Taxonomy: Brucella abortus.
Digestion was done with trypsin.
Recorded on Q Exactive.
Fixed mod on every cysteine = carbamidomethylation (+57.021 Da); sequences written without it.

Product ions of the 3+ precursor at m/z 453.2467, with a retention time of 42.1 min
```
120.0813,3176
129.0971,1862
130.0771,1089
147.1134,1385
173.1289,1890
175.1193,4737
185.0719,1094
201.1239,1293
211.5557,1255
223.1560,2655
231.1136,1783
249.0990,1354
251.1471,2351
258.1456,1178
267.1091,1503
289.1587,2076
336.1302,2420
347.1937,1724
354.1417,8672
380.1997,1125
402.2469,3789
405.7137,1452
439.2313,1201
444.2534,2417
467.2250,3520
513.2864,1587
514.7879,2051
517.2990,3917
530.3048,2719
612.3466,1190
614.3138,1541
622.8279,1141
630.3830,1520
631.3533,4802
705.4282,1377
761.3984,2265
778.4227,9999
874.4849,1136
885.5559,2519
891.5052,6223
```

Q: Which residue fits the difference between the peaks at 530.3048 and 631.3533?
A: That is a gap of 101.0485, so it matches threonine (T) (residue mass 101.0477).

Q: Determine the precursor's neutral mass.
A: It comes to 1356.718 Da, via (m/z − 1.00728) × 3.

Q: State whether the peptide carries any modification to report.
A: Nope.

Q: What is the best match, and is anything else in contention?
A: ISEHIFTQLNR
Confidence: near certain
Other candidates: -

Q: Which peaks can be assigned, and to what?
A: 120.0813 immonium F, 173.1289 a2, 175.1193 y1, 201.1239 b2, 249.0990 int(EH-H2O), 267.1091 int(EH), 289.1587 y2, 336.1302 int(SEH-H2O), 354.1417 int(SEH), 402.2469 y3, 405.7137 b7-H2O++, 439.2313 a4, 467.2250 b4, 514.7879 y8++, 530.3048 y4, 622.8279 y10++, 631.3533 y5, 761.3984 y6-NH3, 778.4227 y6, 874.4849 y7-NH3, 891.5052 y7